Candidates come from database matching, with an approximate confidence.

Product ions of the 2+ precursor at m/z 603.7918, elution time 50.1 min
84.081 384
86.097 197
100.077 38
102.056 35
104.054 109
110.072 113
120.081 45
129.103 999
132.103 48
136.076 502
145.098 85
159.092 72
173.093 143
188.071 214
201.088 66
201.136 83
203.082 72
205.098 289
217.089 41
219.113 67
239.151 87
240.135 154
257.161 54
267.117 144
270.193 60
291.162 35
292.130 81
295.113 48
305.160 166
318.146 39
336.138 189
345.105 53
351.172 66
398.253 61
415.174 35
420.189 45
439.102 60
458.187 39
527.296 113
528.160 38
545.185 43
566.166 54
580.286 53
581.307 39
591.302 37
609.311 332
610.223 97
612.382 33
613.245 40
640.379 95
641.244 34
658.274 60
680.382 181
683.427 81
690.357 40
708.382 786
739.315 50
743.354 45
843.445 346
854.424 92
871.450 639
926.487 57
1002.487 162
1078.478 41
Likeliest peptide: KTQGGHVYMW
Certainty: favoured, 80%
Other possibilities: KQTGGHVYMW, outside chance, 20%
Neutral mass: 1205.569 Da
Assigned peaks under the best match:
y1: 205.098
y2: 336.138
y9: 1078.478
b6: 609.311
b6^2+: 305.160
b7: 708.382
b8: 871.450
b9: 1002.487
b6-H2O: 591.302
b8-NH3: 854.424
a7: 680.382
a8: 843.445
internal YM-CO: 267.117
internal YM: 295.113
immonium K-NH3: 84.081
immonium M: 104.054
immonium H: 110.072
immonium Y: 136.076
immonium W: 159.092

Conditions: Taxon: Homo sapiens. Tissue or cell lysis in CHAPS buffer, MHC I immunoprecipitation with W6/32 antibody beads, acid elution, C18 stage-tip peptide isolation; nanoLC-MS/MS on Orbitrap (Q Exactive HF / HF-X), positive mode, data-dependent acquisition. Experimental condition: extract: MHC class I immunoprecipitated peptides. Undigested sample; no protease applied.